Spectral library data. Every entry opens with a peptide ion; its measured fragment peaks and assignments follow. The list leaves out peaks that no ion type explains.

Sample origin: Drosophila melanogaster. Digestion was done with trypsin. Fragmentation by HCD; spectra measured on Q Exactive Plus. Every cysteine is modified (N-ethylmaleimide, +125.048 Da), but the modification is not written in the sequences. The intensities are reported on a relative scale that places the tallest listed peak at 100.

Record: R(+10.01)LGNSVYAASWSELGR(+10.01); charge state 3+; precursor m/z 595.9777
136.0759 100 = Y immonium
143.0817 5 = internal AA
159.0770 6 = internal AS
159.0918 43 = W immonium
185.1275 14 = y(1)
207.1129 10 = internal YA-CO
235.1080 15 = internal YA
242.1489 15 = y(2)
246.1239 10 = internal SW-CO
274.1188 11 = internal SW
319.1868 13 = b(6)++
355.2331 21 = y(3)
370.6844 7 = y(6)-NH3++
379.1974 6 = y(6)++
400.7188 15 = b(7)++
427.7234 6 = b(8)-NH3++
436.2371 16 = b(8)++
451.2648 6 = b(4)
484.2760 26 = y(4)
520.2881 12 = b(5)-H2O
538.2975 45 = b(5)
571.3080 91 = y(5)
599.3055 6 = b(11)-H2O++
609.3712 21 = a(6)
637.3663 90 = b(6)
757.3872 54 = y(6)
772.4372 16 = a(7)
800.4295 50 = b(7)
826.4047 6 = y(7)-H2O
844.4179 75 = y(7)
871.4669 38 = b(8)
897.4465 7 = y(8)-H2O
915.4506 38 = y(8)
942.5037 21 = b(9)
968.4843 8 = y(9)-H2O
986.4930 29 = y(9)
1011.5234 19 = b(10)-H2O
1029.5359 22 = b(10)
1131.5464 6 = y(10)-H2O
1149.5576 25 = y(10)
How sure: high, 99%

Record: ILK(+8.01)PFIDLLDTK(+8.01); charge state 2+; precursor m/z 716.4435
120.0811 15 = F immonium
137.1166 100 = y(1)-H2O
155.1271 6 = y(1)
199.1807 19 = a(2)
227.1756 11 = b(2)
238.1643 2 = y(2)-H2O
256.1752 12 = y(2)
342.2025 3 = internal IDL
363.2853 2 = b(3)
371.2032 2 = y(3)
473.2408 2 = internal PFID
484.2867 2 = y(4)
535.3045 4 = y(9)++
586.3259 2 = internal PFIDL
594.3586 3 = y(10)-H2O++
597.3710 4 = y(5)
603.3598 18 = y(10)++
659.9015 2 = y(11)++
699.4119 2 = internal PFIDLL
712.3979 2 = y(6)
972.5497 3 = y(8)
1051.5973 2 = y(9)-H2O
1069.6027 56 = y(9)
1176.7112 2 = b(10)
1205.7159 5 = y(10)
How sure: high, 99%